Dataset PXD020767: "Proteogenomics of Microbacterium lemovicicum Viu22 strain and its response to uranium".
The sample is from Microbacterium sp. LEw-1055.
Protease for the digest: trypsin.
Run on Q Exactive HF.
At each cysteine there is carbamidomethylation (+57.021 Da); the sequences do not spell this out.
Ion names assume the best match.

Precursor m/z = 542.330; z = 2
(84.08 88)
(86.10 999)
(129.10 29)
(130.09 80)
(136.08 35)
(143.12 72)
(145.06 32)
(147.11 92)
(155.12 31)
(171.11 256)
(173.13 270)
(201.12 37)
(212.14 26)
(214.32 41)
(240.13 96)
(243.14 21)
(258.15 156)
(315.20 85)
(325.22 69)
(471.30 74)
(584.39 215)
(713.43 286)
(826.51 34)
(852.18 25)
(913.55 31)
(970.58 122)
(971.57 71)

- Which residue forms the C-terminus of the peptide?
  Residue: lysine (K).

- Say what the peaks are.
  - y1 +K, 147.11
- y3 +PA, 315.20
- y4 +R, 471.30
- y5 +L, 584.39
- y6 +E, 713.43
- y7 +I, 826.51
- y8 +S, 913.55
- y9 +G, 970.58
- b2 +LG, 171.11
- b3 +S, 258.15
- y1-H2O, 129.10
- y1-NH3, 130.09
- y2-NH3, 201.12
- b3-H2O, 240.13
- a2, 143.12
- internal GS, 145.06
- internal IE, 243.14
- imm. K-NH3, 84.08
- imm. L/I, 86.10

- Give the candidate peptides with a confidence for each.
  {"LGSIELRPAK": "almost certain, 99%"}

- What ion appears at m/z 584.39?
  That peak, m/z 584.39, is y5: the last 5 residues (LRPAK), charge 1+.